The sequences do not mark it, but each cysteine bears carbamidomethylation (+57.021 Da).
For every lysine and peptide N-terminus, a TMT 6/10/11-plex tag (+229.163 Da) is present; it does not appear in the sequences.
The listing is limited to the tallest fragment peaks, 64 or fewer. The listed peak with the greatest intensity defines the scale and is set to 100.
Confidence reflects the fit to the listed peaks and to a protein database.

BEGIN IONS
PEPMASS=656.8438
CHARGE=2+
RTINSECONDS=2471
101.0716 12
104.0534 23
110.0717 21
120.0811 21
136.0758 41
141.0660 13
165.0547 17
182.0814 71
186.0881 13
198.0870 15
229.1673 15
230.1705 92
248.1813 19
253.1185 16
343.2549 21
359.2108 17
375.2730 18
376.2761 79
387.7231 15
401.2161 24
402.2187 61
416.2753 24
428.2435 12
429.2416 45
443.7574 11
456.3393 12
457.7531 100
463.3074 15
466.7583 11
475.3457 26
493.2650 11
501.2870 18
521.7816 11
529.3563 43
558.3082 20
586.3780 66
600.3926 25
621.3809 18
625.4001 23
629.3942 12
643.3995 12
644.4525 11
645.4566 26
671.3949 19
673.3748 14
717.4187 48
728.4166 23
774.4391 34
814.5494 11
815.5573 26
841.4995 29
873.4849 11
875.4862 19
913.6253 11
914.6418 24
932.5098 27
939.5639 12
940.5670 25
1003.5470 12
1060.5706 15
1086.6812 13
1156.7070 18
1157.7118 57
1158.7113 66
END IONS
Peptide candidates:
  SVIGMGTGAGAY, high
Modifications: only the fixed ones
Elemental formula: C54[13C]4H94N13[15N]O18S
Bond coverage: 10 of 11
Observed mass: 1311.673 Da
Specificity: one end was not made by the enzyme
Order not shown by the fragments: S1-V2
Annotation:
* 230.1705 = intact tag
* 182.0814 = y1
* 586.3780 = b4
* 717.4187 = b5
* 529.3563 = b3
* 136.0758 = imm(Y)
* 774.4391 = b6
* 932.5098 = b8
* 416.2753 = b2
* 104.0534 = imm(M)
* 875.4862 = b7
* 253.1185 = y2
* 1060.5706 = b10
* 186.0881 = int. GAG
* 1003.5470 = b9

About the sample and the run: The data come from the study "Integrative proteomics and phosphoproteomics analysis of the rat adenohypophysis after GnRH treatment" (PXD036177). The biological source of the sample is Rattus norvegicus. The sample: material: adenohypophysis; multiplexed conditions: negative control and GnRH (gonadorelin) treated. Digest: trypsin. Recorded with HCD fragmentation (instrument: Q Exactive HF).